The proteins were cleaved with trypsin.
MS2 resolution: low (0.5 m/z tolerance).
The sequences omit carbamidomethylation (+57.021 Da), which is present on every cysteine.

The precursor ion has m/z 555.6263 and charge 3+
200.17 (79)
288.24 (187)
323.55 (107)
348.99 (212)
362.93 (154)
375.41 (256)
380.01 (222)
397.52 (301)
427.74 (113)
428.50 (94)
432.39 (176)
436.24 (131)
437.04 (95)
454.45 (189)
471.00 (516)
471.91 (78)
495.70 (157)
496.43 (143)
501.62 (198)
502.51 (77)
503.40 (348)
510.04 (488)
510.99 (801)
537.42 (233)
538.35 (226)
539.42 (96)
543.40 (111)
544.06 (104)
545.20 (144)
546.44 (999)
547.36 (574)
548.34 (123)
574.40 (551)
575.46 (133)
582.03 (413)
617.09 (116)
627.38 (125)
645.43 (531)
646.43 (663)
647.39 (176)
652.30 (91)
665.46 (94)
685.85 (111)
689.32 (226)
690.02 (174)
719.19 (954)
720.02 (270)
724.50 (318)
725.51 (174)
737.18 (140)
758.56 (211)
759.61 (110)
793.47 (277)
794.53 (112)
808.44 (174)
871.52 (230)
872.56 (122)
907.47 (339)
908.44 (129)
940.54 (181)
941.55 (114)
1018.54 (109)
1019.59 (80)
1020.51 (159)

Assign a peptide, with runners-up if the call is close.
YMELGDVVLAAQSLR (99%)

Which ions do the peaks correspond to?
- 288.24: y2
- 375.41: y3
- 380.01: y7^2
- 454.45: b8^2
- 503.40: y4
- 510.99: b9^2
- 537.42: b4 or b10-H2O^2
- 546.44: b10^2
- 574.40: y5
- 575.46: y5 isotope
- 582.03: b11^2
- 645.43: y6
- 758.56: y7
- 759.61: y7 isotope
- 808.44: b7
- 907.47: b8
- 908.44: b8 isotope
- 1020.51: b9

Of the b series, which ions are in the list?
b7, b8, b9, b10 and b11.

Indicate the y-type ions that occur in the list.
y2, y3, y4, y5, y6 and y7.

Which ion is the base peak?
Assignment for m/z 546.44: b10^2, i.e. the first 10 residues (YMELGDVVLA), charge 2+.